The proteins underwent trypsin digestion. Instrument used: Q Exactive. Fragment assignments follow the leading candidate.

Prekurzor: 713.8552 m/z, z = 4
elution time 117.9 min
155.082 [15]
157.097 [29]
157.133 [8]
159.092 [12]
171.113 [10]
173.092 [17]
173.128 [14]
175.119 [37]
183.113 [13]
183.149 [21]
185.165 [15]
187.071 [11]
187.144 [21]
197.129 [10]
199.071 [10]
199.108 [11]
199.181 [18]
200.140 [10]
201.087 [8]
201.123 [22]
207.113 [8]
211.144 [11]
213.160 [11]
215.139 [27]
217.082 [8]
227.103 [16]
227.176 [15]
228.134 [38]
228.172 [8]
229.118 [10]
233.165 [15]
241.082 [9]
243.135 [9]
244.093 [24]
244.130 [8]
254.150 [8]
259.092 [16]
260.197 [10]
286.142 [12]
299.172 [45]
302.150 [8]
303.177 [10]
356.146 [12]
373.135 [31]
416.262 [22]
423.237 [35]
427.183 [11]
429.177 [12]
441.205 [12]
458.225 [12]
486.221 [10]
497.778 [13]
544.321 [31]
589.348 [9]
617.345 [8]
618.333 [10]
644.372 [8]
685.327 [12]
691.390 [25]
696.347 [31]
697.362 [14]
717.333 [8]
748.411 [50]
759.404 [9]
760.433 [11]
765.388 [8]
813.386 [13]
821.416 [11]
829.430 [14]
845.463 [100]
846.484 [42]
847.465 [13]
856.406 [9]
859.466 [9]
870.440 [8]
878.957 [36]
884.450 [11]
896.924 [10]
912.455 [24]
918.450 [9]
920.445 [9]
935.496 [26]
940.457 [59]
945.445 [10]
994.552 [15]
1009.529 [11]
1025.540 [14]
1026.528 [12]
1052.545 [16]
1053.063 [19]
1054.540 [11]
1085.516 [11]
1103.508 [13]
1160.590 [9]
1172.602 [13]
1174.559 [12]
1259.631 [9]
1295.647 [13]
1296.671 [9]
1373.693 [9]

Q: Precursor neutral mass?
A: Applying (m/z − 1.00728) × 4 yields 2851.392 Da.

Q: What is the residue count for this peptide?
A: The peptide is 24 residues long.

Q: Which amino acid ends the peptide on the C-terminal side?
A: R, that is, arginine.

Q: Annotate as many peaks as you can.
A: 175.12 y1, 303.18 y2, 416.26 y3, 544.32 y4, 691.39 y5, 748.41 y6, 845.46 y7, 423.24 y7^2, 1373.69 y12, 765.39 y13^2, 829.43 y14^2, 878.96 y15^2, 935.50 y16^2, 1052.55 y18^2, 918.45 y23^3, 229.12 b2, 870.44 y15-NH3^2, 201.12 a2, 286.14 PTS internal, 302.15 PGF internal

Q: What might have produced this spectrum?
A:
1. VESC(cam)C(cam)LSFIVQRPTSNEPGFQLQR - 0.99

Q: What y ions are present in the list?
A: y1, y2, y3, y4, y5, y6, y7, y12, y13, y14, y15, y16, y18 and y23.

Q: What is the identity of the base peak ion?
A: That's y7 at m/z 845.463, in other words the last 7 residues (PGFQLQR), charge 1+.

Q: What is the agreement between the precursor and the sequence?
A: The calculated value is m/z 713.8509, and the resulting error is +6.0 ppm.

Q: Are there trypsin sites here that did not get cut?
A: No.